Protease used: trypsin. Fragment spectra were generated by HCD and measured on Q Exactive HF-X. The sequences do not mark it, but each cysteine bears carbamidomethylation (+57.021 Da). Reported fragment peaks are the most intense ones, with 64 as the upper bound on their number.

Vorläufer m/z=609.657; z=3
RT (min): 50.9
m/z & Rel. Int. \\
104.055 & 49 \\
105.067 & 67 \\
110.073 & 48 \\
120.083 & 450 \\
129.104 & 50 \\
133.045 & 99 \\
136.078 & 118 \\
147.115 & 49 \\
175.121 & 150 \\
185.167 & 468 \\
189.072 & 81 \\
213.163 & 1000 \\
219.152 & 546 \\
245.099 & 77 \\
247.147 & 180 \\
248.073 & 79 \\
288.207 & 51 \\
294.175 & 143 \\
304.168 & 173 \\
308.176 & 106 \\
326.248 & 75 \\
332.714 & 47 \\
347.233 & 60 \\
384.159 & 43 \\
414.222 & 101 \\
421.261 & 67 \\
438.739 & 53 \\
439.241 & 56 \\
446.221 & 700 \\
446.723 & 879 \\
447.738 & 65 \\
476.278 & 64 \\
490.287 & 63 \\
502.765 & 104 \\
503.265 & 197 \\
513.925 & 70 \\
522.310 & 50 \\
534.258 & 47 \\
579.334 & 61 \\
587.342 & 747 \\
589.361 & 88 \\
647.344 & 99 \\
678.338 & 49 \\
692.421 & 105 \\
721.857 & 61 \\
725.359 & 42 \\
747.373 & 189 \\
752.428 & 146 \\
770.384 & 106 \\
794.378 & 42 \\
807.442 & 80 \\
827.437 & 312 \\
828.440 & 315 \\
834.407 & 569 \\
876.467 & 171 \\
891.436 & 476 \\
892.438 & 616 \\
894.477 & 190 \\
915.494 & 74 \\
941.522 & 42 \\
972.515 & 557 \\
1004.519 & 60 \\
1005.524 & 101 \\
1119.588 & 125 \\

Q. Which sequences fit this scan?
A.
1) GIHLTGIDSVSCPMALR: 0.99

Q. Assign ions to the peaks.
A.
587.342: y5
834.407: y7
894.477: b9
747.373: y6
876.467: b9-H2O
175.121: y1
294.175: y5++
770.384: b15++
308.176: b3
692.421: b7
133.045: immonium C(cam)
807.442: b8
421.261: b4
490.287: y4
579.334: b6
439.241: b9-H2O++ isotope
438.739: b9-H2O++
288.207: y2
522.310: b5
104.055: immonium M
110.073: immonium H
Likely co-fragmented peptide: LVIPM[Oxidation]LTEER [z=2] - b2 213.163, y2 304.168, b3 326.248, y4 534.258, y5 647.344, y6 794.378, y7 891.436, y8 1004.519